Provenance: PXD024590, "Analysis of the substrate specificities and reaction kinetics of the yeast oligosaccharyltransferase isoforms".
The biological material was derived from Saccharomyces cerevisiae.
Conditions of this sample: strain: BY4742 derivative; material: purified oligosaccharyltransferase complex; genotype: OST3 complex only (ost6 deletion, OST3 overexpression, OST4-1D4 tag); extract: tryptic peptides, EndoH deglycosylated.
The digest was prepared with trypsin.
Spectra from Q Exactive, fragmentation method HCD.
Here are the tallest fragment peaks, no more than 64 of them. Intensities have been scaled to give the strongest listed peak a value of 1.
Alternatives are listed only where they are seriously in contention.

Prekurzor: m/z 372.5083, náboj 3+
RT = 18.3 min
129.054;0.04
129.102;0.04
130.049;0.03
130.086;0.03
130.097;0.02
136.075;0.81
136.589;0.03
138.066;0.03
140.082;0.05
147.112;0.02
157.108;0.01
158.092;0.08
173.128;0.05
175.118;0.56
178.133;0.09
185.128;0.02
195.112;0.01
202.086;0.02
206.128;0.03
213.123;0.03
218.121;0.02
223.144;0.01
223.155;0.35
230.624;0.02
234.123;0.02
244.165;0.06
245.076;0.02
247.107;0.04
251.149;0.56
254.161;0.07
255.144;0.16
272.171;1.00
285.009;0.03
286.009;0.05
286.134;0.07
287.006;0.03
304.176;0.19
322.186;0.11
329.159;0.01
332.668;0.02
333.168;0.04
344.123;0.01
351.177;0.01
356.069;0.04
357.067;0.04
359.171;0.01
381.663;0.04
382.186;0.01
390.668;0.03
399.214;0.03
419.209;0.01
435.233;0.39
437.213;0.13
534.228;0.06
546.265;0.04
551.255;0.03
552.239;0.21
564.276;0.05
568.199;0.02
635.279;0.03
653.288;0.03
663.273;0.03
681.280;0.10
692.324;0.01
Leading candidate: HLAN[Deamidated]DEYPR
Confidence: 0.99
Mods: deamidation on N4
Calculated monoisotopic mass: 1114.5043 Da
Error: -1.1 ppm
Bonds covered: 7 of 8
Species: Saccharomyces cerevisiae
Measured neutral mass: 1114.503 Da
Order taken from the database: H1-L2
Fragment assignments:
129.054;0.04 ?
129.102;0.04 ?
130.049;0.03 ?
130.086;0.03 ?
130.097;0.02 ?
136.075;0.81 immonium Y
136.589;0.03 y2++
138.066;0.03 ?
140.082;0.05 ?
147.112;0.02 ?
157.108;0.01 y1-H2O
158.092;0.08 y1-NH3
173.128;0.05 ?
175.118;0.56 y1
178.133;0.09 ?
185.128;0.02 int LA
195.112;0.01 ?
202.086;0.02 ?
206.128;0.03 ?
213.123;0.03 ?
218.121;0.02 y3++
223.144;0.01 ?
223.155;0.35 a2
230.624;0.02 ?
234.123;0.02 ?
244.165;0.06 ?
245.076;0.02 int DE
247.107;0.04 ?
251.149;0.56 b2
254.161;0.07 y2-H2O
255.144;0.16 y2-NH3
272.171;1.00 y2
285.009;0.03 ?
286.009;0.05 ?
286.134;0.07 ?
287.006;0.03 ?
304.176;0.19 b3-H2O
322.186;0.11 b3
329.159;0.01 ?
332.668;0.02 ?
333.168;0.04 ?
344.123;0.01 ?
351.177;0.01 ?
356.069;0.04 ?
357.067;0.04 ?
359.171;0.01 ?
381.663;0.04 ?
382.186;0.01 ?
390.668;0.03 ?
399.214;0.03 ?
419.209;0.01 ?
435.233;0.39 y3
437.213;0.13 b4
534.228;0.06 b5-H2O
546.265;0.04 y4-H2O
551.255;0.03 ?
552.239;0.21 b5
564.276;0.05 y4
568.199;0.02 ?
635.279;0.03 ?
653.288;0.03 a6
663.273;0.03 b6-H2O
681.280;0.10 b6
692.324;0.01 ?